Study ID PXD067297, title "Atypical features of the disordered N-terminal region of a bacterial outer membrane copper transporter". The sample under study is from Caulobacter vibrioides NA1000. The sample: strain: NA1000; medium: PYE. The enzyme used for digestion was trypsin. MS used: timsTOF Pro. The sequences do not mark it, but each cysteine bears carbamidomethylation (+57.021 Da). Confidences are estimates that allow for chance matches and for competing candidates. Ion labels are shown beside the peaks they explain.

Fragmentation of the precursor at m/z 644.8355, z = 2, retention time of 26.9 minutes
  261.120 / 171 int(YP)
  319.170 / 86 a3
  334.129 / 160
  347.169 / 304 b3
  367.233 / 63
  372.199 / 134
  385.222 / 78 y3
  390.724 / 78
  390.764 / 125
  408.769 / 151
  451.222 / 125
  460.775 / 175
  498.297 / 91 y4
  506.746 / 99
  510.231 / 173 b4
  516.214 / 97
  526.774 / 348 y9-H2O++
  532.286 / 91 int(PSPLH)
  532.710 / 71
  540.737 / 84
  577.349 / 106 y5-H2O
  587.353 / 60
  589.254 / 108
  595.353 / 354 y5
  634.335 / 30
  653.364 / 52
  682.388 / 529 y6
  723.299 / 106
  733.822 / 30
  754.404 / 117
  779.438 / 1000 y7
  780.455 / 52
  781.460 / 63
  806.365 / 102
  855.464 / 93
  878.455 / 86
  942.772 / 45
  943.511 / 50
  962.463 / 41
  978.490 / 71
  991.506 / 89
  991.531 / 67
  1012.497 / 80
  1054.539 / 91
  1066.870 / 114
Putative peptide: AFQYPSPLHTK
Conf.: 99%
Mods: none
Calculated monoisotopic mass: 1287.6612 Da
Explained intensity: 53%
Bonds covered: 6 of 10
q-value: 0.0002
Protein match: Acyl-acyl carrier protein synthetase (CCNA_01807, A0A0H3C7G6)
Organism: Caulobacter vibrioides
Measured neutral mass: 1287.656 Da